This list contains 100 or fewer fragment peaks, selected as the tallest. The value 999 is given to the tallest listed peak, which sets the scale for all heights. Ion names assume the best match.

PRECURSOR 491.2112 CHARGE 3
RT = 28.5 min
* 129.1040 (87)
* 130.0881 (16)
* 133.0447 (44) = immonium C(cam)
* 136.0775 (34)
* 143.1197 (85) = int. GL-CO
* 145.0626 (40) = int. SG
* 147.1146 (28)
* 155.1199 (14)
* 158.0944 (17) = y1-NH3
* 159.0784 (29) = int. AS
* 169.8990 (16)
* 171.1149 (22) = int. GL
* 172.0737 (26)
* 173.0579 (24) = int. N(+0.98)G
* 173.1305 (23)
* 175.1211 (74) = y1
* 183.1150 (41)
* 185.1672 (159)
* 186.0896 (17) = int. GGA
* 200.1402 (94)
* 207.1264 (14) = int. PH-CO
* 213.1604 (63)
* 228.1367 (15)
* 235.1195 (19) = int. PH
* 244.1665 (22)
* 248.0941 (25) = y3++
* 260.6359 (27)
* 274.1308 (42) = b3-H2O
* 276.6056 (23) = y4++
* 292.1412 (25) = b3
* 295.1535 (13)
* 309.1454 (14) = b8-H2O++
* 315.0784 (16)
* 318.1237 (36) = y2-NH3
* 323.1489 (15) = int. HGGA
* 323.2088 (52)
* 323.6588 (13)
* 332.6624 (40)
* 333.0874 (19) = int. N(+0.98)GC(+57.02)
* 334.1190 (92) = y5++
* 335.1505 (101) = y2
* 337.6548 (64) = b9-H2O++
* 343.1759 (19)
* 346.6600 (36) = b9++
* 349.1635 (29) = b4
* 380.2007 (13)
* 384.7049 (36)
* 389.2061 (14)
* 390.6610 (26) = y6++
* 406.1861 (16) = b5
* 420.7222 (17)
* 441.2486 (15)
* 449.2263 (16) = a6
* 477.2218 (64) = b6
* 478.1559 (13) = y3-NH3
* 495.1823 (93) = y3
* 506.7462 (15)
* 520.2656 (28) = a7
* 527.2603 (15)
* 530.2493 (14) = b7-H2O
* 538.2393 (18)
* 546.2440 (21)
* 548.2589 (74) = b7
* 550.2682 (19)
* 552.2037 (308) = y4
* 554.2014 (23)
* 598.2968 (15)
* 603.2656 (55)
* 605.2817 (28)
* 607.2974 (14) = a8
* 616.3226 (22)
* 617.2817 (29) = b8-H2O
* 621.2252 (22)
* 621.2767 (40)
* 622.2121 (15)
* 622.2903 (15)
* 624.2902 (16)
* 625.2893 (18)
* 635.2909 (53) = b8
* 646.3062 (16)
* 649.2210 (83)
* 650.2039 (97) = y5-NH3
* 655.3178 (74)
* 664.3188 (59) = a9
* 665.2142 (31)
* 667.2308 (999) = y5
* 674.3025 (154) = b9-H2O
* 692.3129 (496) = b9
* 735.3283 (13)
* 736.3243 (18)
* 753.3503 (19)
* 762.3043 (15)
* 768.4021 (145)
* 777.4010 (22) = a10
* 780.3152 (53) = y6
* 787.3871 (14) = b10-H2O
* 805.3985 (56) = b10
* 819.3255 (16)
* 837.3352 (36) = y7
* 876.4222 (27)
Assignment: GPHGGAASGLN(+0.98)GC(+57.02)C(+57.02)R [confident]
Calculated monoisotopic mass: 1470.6092 Da
Precursor error: +1.7 ppm
Explained intensity: 68%
Bond coverage: 12 of 14
From protein: Cancer/testis antigen 1 (CTAG1A, P78358)
Location: 63-77

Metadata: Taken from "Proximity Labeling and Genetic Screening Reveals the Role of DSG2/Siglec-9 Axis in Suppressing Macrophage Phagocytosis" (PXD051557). The origin of the sample is Homo sapiens. Proteolytic enzyme: trypsin. Fragmentation: HCD; instrument: Q Exactive.